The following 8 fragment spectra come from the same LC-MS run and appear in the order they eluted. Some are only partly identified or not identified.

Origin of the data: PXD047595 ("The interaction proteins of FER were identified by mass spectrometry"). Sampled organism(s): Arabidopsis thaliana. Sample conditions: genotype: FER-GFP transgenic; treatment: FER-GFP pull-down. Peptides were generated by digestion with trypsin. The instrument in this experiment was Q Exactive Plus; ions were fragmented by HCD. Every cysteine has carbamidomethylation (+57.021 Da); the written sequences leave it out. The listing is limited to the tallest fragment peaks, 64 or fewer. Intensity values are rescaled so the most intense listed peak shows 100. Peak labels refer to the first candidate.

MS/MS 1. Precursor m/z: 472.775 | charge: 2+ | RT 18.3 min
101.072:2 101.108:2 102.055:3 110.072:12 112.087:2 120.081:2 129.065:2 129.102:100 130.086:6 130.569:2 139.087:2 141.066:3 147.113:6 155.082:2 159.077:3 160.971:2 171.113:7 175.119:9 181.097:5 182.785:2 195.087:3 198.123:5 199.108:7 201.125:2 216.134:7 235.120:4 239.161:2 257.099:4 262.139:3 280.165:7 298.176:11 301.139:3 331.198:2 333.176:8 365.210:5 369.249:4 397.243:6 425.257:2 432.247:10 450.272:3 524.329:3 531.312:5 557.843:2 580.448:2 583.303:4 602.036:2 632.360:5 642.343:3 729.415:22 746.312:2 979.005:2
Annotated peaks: 147.11 (y1), 262.14 (y2), 333.18 (y3), 432.25 (y4), 531.31 (y5), 632.36 (y6), 729.42 (y7), 365.21 (y7++), 216.13 (b2), 129.10 (y1-H2O), 130.09 (y1-NH3), 198.12 (b2-H2O), 199.11 (b2-NH3), 298.18 (b6-NH3++), 397.24 (internal-PTVV), 101.11 (immonium K)
Proposed sequence: SKPTVVADK - 99%

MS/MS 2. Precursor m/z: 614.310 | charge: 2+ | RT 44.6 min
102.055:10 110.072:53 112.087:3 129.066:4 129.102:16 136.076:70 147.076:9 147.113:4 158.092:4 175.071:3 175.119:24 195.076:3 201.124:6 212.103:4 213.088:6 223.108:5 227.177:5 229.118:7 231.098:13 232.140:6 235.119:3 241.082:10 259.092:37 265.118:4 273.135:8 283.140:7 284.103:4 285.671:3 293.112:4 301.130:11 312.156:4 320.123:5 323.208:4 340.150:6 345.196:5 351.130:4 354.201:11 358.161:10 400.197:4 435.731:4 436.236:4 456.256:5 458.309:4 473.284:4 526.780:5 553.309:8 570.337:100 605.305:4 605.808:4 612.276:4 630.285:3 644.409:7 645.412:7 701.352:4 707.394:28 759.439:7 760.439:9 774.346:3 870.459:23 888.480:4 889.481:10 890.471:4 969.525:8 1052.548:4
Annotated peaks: 175.12 (y1), 473.28 (y4), 570.34 (y5), 285.67 (y5++), 707.39 (y6), 354.20 (y6++), 870.46 (y7), 435.73 (y7++), 969.53 (y8), 259.09 (b2), 358.16 (b3), 158.09 (y1-NH3), 456.26 (y4-NH3), 553.31 (y5-NH3), 241.08 (b2-H2O), 340.15 (b3-H2O), 102.06 (a1), 231.10 (a2), 605.31 (precursor-H2O++), 201.12 (internal-EV-CO), 212.10 (internal-PN), 229.12 (internal-EV), 235.12 (internal-HP), 273.14 (internal-YH-CO), 283.14 (internal-PNA), 301.13 (internal-YH), 400.20 (internal-VYH), 110.07 (immonium H), 112.09 (immonium R-NH3), 136.08 (immonium Y), 436.24 (y7++ isotope), 605.81 (precursor-H2O++ isotope)
Proposed sequence: EEVYHPNALR - 99%

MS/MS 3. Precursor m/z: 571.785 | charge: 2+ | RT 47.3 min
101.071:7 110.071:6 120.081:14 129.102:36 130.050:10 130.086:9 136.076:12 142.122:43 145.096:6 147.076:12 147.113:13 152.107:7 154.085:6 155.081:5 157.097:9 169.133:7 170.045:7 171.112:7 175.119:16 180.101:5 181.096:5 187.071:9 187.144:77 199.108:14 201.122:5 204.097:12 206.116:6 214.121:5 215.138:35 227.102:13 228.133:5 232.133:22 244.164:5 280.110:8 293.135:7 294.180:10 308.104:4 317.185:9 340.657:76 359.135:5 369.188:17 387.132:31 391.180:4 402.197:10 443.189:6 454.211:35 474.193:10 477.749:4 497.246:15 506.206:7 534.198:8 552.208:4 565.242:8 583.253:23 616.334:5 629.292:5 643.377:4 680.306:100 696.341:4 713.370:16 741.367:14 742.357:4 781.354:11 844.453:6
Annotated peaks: 147.08 (y1), 204.10 (y2), 402.20 (y4), 369.19 (b3), 497.25 (b4), 741.37 (b6), 130.05 (y1-NH3), 187.07 (y2-NH3), 629.29 (y6-NH3), 713.37 (a6), 101.07 (immonium Q), 120.08 (immonium F)
Proposed sequence: RPDQPFPTGQ - 70%

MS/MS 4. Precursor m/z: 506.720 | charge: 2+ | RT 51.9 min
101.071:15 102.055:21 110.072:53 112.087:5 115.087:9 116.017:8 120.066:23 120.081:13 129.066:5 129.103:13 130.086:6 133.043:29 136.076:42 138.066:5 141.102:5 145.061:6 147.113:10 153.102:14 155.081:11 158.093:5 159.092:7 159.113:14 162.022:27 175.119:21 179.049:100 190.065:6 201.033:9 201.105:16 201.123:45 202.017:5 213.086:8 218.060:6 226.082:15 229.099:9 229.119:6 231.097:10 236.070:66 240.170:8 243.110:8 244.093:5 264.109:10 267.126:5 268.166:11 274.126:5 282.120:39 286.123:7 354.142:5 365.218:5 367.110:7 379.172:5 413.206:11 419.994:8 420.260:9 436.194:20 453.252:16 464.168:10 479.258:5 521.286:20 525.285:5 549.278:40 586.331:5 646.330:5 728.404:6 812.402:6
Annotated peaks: 179.05 (y1), 236.07 (y2), 367.11 (y3), 464.17 (y4), 145.06 (b2), 282.12 (b3), 379.17 (b4), 436.19 (b5), 549.28 (b6), 646.33 (b7), 218.06 (y2-H2O), 264.11 (b3-H2O), 521.29 (a6), 268.17 (internal-PGL), 286.12 (internal-PMG), 365.22 (internal-PGLP), 110.07 (immonium H), 133.04 (immonium C(cam))
Proposed sequence: SGHPGLPMGC - 99%

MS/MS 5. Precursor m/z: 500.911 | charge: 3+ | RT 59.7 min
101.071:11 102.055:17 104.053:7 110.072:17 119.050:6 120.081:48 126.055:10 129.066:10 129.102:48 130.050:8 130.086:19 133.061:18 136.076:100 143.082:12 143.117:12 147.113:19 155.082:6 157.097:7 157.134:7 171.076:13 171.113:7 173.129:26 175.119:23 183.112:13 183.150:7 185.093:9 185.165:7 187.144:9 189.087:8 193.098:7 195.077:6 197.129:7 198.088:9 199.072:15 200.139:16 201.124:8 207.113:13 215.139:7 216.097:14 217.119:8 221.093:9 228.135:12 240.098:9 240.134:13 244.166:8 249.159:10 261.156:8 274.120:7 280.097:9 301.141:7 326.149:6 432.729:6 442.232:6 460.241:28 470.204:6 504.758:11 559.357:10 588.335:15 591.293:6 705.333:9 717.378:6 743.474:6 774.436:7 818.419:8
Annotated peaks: 147.11 (y1), 460.24 (y4), 588.34 (y5), 717.38 (y6), 432.73 (y7++), 504.76 (y9++), 129.10 (y1-H2O), 130.09 (y1-NH3), 442.23 (y4-H2O), 199.07 (b2-H2O), 102.06 (a1), 189.09 (a2), 120.08 (immonium F), 136.08 (immonium Y)
Proposed sequence: ESIYGSFEKPSEK - 99%

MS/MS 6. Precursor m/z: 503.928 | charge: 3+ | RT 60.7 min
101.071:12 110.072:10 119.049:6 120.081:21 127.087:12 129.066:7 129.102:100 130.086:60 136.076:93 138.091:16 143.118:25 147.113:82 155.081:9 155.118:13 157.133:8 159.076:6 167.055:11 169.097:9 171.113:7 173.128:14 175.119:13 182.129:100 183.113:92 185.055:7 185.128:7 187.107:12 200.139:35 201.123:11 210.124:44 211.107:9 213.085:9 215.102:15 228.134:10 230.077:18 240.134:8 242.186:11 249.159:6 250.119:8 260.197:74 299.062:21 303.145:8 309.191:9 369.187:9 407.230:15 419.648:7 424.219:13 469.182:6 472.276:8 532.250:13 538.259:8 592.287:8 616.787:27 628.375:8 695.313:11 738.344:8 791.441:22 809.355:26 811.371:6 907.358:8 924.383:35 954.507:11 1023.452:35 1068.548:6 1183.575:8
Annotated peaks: 147.11 (y1), 260.20 (y2), 472.28 (y4), 628.38 (y5), 791.44 (y6), 954.51 (y7), 1068.55 (y8), 1183.58 (y9), 592.29 (y9++), 228.13 (b2), 129.10 (y1-H2O), 130.09 (y1-NH3), 242.19 (y2-H2O), 210.12 (b2-H2O), 211.11 (b2-NH3), 309.19 (b3-H2O), 424.22 (b4-H2O), 538.26 (b5-H2O), 616.79 (b10-H2O++), 101.07 (a1), 200.14 (a2), 187.11 (internal-VD-CO), 213.09 (internal-PD), 215.10 (internal-VD), 230.08 (internal-DN), 369.19 (internal-RPD), 532.25 (internal-YRPD), 136.08 (immonium Y)
Proposed sequence: QVVDNYYRPDLK - 99%

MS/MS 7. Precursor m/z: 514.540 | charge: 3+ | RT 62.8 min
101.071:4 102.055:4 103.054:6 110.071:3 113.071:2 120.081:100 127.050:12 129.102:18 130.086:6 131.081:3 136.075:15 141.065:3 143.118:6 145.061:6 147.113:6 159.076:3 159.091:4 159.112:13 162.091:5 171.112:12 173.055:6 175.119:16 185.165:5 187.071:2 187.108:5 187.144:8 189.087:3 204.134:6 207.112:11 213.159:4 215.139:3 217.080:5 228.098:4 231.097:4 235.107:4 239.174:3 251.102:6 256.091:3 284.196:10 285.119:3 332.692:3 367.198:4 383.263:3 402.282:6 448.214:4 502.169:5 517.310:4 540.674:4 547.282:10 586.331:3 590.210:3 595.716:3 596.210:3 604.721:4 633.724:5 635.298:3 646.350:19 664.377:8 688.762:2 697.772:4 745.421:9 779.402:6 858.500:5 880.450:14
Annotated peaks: 147.11 (y1), 204.13 (y2), 367.20 (y3), 604.72 (y12++), 697.77 (y14++), 235.11 (b2), 129.10 (y1-H2O), 130.09 (y1-NH3), 187.11 (y2-NH3), 595.72 (y12-H2O++), 596.21 (y12-NH3++), 688.76 (y14-H2O++), 207.11 (a2), 102.06 (immonium E), 120.08 (immonium F), 136.08 (immonium Y)
Proposed sequence: FSVSGEGEGDATYGK + a calcium ion in place of two protons (+37.947 Da) (site open) - 40%

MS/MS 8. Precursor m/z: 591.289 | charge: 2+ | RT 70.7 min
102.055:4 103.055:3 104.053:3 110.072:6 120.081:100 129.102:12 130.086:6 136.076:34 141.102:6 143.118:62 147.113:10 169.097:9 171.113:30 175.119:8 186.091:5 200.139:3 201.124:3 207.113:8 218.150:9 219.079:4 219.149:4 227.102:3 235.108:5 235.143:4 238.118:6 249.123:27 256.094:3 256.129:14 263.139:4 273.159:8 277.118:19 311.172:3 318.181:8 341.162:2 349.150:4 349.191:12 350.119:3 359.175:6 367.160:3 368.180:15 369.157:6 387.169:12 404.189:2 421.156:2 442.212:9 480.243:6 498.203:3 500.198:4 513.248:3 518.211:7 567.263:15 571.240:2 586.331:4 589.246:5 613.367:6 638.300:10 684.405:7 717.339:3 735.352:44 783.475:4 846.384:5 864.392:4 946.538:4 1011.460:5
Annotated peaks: 147.11 (y1), 218.15 (y2), 349.19 (y3), 567.26 (y5), 638.30 (y6), 735.35 (y7), 368.18 (y7++), 864.39 (y8), 1011.46 (y9), 171.11 (b2), 318.18 (b3), 129.10 (y1-H2O), 130.09 (y1-NH3), 200.14 (y2-H2O), 201.12 (y2-NH3), 717.34 (y7-H2O), 359.18 (y7-H2O++), 846.38 (y8-H2O), 143.12 (a2), 141.10 (internal-PA-CO), 169.10 (internal-PA), 219.08 (internal-SM), 227.10 (internal-EP), 238.12 (internal-PAS-H2O), 249.12 (internal-FE-CO), 256.13 (internal-PAS), 277.12 (internal-FE), 350.12 (internal-SMM), 387.17 (internal-PASM), 421.16 (internal-ASMM), 518.21 (internal-PASMM), 589.25 (internal-PASMMA), 102.06 (immonium E), 104.05 (immonium M), 120.08 (immonium F)
Proposed sequence: AVFEPASMMAK - 99%